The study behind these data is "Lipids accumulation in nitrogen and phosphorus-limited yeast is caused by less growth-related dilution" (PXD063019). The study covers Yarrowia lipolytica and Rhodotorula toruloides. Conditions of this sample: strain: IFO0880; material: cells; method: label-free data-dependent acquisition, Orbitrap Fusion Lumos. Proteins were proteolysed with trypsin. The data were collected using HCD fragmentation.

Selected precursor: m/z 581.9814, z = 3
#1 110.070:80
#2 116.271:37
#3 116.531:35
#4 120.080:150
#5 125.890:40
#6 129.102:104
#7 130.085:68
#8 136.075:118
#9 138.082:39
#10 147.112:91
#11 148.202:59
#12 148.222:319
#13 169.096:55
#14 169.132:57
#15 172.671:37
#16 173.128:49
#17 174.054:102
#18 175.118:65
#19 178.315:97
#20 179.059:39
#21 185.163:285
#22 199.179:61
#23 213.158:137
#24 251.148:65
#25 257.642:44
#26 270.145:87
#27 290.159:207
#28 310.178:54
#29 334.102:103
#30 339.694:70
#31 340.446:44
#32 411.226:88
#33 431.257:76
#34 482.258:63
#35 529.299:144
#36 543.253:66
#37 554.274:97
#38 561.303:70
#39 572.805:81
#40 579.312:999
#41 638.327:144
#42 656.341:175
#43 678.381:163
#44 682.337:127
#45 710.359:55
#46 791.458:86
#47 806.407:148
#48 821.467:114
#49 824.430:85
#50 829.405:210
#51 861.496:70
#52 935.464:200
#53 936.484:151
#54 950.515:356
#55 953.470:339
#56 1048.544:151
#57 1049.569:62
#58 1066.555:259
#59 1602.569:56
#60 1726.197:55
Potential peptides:
1. EYLHLPAEIVPATYK, secure, 99%
Modified residues: none
Formula: C83H126N18O23
Precursor error: -1.1 ppm
Matched intensity: 60%
Order not fixed by the main ion series: E1-H4, P6-A7
Peaks accounted for: 110.070 (imm H) | 129.102 (y1-H2O+) | 130.085 (y1-NH3+) | 136.075 (imm Y) | 147.112 (y1+) | 169.096 (internal-PA) | 185.163 (internal-IV-CO) | 213.158 (internal-IV) | 251.148 (internal-LH) | 270.145 (internal-PAT) | 290.159 (y5++) | 310.178 (y2+) | 339.694 (y6++) | 411.226 (y3+) | 482.258 (y4+) | 543.253 (b4+) | 561.303 (y5-H2O+) | 579.312 (y5+) | 638.327 (b5-H2O+) | 656.341 (b5+) | 678.381 (y6+) | 791.458 (y7+) | 806.407 (b7-H2O+) | 824.430 (b7+) | 935.464 (b8-H2O+) | 953.470 (b8+) | 1048.544 (b9-H2O+) | 1066.555 (b9+)